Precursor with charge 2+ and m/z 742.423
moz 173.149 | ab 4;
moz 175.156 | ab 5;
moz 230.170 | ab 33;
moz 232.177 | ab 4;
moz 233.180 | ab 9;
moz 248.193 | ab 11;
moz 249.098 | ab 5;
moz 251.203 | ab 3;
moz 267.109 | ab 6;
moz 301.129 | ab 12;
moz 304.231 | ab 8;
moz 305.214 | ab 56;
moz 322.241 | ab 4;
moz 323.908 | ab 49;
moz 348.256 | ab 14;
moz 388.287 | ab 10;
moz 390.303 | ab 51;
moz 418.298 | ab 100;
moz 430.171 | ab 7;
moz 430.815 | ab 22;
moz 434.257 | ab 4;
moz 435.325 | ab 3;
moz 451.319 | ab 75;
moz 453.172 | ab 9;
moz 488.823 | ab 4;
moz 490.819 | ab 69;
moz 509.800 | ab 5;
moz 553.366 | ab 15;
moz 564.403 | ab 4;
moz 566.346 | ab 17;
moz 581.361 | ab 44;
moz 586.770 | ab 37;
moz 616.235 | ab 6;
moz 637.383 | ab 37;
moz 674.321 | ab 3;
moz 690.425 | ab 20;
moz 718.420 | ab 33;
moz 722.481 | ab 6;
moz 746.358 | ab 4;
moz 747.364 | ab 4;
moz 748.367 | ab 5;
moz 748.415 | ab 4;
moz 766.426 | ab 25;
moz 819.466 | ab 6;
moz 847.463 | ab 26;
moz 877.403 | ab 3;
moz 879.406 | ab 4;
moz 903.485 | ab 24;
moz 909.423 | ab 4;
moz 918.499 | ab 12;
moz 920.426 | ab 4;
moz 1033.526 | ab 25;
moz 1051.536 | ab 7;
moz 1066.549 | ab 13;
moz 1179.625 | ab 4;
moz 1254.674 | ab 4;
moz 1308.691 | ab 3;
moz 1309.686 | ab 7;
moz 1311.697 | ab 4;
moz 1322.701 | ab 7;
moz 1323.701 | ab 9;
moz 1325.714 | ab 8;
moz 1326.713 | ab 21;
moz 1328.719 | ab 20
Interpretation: [TMTpro]-LYHEADK[TMTpro], 0.99
Explained intensity: 58%; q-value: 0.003; Measured neutral mass: 1482.831 Da; Residues whose order the peaks leave open: none
Peak assignments: 249.098 -> int HE-H2O, 267.109 -> int HE, 301.129 -> int YH, 305.214 -> whole tag, 390.303 -> a1, 418.298 -> b1, 430.171 -> int YHE, 451.319 -> y1, 453.172 -> int HEAD, 553.366 -> a2, 566.346 -> y2, 581.361 -> b2, 637.383 -> y3, 690.425 -> a3, 718.420 -> b3, 748.415 -> y4-H2O, 766.426 -> y4, 819.466 -> a4, 847.463 -> b4, 903.485 -> y5, 918.499 -> b5, 1033.526 -> b6, 1066.549 -> y6

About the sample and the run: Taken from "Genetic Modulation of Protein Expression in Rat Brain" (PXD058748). This sample is of Rattus norvegicus origin. Sample details: material: whole brain. Enzyme used for proteolysis: trypsin. For these measurements the instrument was Orbitrap Fusion and fragmentation was done by HCD.